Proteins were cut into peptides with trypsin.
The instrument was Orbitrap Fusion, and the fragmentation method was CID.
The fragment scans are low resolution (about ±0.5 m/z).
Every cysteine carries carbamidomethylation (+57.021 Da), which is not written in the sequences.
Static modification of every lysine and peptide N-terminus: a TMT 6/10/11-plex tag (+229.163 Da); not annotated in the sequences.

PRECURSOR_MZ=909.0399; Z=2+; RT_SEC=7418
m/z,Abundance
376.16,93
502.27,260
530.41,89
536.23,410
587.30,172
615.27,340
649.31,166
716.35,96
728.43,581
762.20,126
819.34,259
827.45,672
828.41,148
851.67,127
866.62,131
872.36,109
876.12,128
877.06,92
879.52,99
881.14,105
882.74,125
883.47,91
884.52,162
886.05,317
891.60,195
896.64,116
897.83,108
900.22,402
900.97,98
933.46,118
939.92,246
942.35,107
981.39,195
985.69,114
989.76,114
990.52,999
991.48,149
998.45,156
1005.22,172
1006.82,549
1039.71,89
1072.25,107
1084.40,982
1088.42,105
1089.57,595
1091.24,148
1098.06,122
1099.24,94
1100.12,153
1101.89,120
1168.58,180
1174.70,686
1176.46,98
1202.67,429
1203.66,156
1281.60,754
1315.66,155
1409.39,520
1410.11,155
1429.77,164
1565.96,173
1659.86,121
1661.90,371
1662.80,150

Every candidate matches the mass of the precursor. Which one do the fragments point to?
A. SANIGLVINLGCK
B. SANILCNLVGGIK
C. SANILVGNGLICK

Option C: SANILVGNGLICK. Matched b and y ions: 10 for A, 8 for B and 19 for C.

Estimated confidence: 99%
Interpreted peaks: 376.16 (y1), 502.27 (b3), 536.23 (y2), 587.30 (a4), 615.27 (b4), 649.31 (y3), 728.43 (b5), 819.34 (y5), 827.45 (b6), 828.41 (b6 iso1), 884.52 (b7), 900.22 (p-H2O++), 933.46 (y6), 990.52 (y7), 991.48 (y7 iso1), 998.45 (b8), 1089.57 (y8), 1168.58 (b10), 1202.67 (y9), 1203.66 (y9 iso1), 1281.60 (b11), 1315.66 (y10), 1429.77 (y11)